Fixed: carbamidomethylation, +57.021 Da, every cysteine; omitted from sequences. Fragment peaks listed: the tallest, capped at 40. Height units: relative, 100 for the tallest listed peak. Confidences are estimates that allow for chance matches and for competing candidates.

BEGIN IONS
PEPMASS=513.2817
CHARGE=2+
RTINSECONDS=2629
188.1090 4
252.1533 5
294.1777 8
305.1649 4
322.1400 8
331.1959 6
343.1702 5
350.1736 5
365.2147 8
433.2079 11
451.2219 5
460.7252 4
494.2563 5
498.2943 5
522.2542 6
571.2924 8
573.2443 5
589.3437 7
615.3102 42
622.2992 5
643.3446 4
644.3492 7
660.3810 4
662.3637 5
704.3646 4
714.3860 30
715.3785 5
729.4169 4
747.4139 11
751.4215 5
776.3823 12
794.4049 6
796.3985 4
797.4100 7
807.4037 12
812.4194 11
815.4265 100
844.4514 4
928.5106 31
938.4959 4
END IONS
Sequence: PITVSYAFK
Certainty: 0.99
Runners-up: -
Monoisotopic mass: 1024.5593 Da
Bond coverage: 7 of 8
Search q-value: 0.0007
Taxon: Homo sapiens
Precursor neutral mass: 1024.549 Da
Order taken from the database: F8-K9
What each peak is:
m/z 815.4265: y7+
m/z 615.3102: y5+
m/z 928.5106: y8+
m/z 714.3860: y6+
m/z 294.1777: y2+
m/z 365.2147: y3+
m/z 322.1400: int(SYA)
m/z 797.4100: y7-H2O+
m/z 498.2943: b5+
m/z 643.3446: b6-H2O+

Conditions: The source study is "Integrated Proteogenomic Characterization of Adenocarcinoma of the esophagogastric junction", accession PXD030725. The sample was taken from Homo sapiens. Experimental condition: material: esophagogastric junction tissue. Proteolytic enzyme: trypsin. The peptides were measured on autoflex.